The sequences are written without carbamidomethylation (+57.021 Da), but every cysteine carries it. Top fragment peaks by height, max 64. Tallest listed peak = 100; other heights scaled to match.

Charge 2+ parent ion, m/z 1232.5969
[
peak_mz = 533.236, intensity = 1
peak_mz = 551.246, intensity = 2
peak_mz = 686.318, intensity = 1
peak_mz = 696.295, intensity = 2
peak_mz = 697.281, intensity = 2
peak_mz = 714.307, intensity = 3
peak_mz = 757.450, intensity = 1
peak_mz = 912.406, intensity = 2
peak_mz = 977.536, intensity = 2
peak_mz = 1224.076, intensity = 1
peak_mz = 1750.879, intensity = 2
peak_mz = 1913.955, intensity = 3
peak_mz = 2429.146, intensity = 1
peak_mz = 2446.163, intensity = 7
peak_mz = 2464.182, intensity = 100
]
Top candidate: QSATYYPTPNSNYGYGNINVLK - 60%
Precursor neutral mass: 2463.179 Da
Peak labels:
m/z 533.236: b5-H2O
m/z 551.246: b5
m/z 696.295: b6-H2O
m/z 697.281: b6-NH3
m/z 714.307: b6
m/z 757.450: y7
m/z 912.406: b8
m/z 977.536: y9
m/z 1224.076: precursor-NH3^2
m/z 1750.879: y16
m/z 1913.955: y17
m/z 2464.182: precursor

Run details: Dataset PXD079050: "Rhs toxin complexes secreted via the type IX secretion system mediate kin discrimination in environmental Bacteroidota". The biological source of the sample is Chryseobacterium nematophagum. The study asks how Rhs toxin complexes (RtnA, RtnB, RtnC) of Chryseobacterium nematophagum are secreted and whether secretion depends on the type IX secretion system. Culture supernatant proteins (secretomes) from wild type and a T9SS mutant were compared by label-free proteomics, three replicates each. Sample details: material: culture supernatant (secreted proteins); time: overnight culture; extract: TCA precipitation. The proteins underwent trypsin digestion. The instrument used was timsTOF HT.